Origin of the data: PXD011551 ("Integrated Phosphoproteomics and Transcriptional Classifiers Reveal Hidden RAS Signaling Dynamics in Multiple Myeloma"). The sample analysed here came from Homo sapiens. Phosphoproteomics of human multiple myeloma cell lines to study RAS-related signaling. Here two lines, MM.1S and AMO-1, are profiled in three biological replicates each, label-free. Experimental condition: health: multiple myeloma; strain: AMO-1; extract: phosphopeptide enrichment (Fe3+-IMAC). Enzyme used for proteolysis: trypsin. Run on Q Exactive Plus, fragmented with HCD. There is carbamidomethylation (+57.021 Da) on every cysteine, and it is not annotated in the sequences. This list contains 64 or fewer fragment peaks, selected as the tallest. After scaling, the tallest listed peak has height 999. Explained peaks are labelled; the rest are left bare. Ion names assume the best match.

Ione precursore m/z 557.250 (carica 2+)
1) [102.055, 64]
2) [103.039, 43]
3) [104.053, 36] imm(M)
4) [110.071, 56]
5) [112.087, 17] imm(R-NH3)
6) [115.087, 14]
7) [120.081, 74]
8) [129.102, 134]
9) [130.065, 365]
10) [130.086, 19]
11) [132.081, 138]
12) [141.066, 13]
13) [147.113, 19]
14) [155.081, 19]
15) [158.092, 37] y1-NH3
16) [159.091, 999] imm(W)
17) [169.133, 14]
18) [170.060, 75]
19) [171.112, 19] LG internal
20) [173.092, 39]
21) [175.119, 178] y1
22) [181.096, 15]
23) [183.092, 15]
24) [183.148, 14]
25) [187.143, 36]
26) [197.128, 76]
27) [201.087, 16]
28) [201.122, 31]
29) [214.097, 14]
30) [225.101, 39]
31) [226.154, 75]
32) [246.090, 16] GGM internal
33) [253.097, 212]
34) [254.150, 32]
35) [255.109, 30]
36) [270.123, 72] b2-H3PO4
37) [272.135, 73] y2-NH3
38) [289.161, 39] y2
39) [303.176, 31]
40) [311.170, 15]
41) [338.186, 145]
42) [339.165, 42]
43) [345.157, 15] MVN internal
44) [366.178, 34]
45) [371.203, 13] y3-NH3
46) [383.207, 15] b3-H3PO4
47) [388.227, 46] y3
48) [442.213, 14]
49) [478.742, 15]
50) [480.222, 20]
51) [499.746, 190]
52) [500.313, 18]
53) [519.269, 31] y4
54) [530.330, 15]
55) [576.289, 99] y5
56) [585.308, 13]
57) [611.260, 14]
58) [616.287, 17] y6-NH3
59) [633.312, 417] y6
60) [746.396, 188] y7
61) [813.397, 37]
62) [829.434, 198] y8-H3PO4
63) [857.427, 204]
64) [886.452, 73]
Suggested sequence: WT[Phospho]LGGMVNR [confident]
Molecular formula: C45H73N14O15PS
Intensity explained: 50%
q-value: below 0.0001
Protein: SH3 and PX domain-containing protein 2A (SH3PXD2A, Q5TCZ1)
Residues: 255-263
Taxon: Homo sapiens
Order not shown by the fragments: W1-T2